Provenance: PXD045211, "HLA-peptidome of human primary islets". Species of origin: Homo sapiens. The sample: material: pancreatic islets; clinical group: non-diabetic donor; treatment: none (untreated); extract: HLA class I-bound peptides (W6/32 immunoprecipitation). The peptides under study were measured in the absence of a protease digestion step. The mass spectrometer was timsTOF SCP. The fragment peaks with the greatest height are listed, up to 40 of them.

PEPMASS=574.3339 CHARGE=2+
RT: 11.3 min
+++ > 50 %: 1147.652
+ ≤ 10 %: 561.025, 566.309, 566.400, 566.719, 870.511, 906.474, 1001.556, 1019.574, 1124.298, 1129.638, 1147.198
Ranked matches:
#1 KLQDGSIKMK [fairly high, 90%]
Modified residues: none
Molecular formula: C49H90N14O15S
Theoretical neutral mass: 1146.6431 Da
Precursor error: +8.9 ppm
Protein's organism: Homo sapiens
Neutral mass: 1146.653 Da
Order taken from the database: Q3-K8
Identified fragments:
* 906.474 = y8
* 1019.574 = y9
* 870.511 = b8
* 1001.556 = b9
* 1147.652 = parent